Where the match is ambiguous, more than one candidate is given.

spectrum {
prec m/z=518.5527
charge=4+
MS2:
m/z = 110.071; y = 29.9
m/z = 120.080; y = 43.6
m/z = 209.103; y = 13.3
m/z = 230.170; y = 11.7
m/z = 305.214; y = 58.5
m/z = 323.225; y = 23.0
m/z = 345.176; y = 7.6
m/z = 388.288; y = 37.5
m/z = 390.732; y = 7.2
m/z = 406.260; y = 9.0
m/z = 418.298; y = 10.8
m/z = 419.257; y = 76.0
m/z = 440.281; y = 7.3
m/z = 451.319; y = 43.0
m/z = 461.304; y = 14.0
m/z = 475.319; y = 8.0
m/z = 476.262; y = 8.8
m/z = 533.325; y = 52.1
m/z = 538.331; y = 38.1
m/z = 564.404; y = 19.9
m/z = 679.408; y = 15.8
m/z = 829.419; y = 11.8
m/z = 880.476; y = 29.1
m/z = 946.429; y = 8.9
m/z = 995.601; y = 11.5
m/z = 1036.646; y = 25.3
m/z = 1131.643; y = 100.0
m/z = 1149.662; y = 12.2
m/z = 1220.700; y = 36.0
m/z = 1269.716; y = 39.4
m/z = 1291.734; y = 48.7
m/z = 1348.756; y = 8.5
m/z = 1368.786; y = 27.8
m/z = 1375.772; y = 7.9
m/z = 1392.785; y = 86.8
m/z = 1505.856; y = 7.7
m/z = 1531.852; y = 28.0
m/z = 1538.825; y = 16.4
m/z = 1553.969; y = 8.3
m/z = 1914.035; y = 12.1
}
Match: [TMTpro]-NFLTAAIRPHGIFGPR, probability 0.99
PTMs: a TMTpro tag on the N-terminus
Intensity explained: 46%
Bond coverage: 8 of 15
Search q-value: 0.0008
Observed mass: 2070.182 Da
Order not fixed by the main ion series: I7-R8, P9-I12, F13-R16
Peak assignments: y4 at 476.262, y8 at 880.476, y10 at 1149.662, y11 at 1220.700, y12 at 1291.734, y13 at 1392.785, y14 at 1505.856, b1 at 419.257, b3 at 679.408, a2 at 538.331, immonium H at 110.071, immonium F at 120.080, tag ion at 305.214

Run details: The sample comes from Mus musculus. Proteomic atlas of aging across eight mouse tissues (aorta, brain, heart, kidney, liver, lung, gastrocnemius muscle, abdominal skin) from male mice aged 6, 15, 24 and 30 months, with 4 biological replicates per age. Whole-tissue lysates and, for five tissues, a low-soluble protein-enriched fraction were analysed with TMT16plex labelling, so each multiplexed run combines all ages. The sample: strain: C57BL/6J; genotype: wild type; mixed in run: ages 6, 15, 24 and 30 months. Proteolytic enzyme: trypsin. Spectrometer: Orbitrap Fusion Lumos.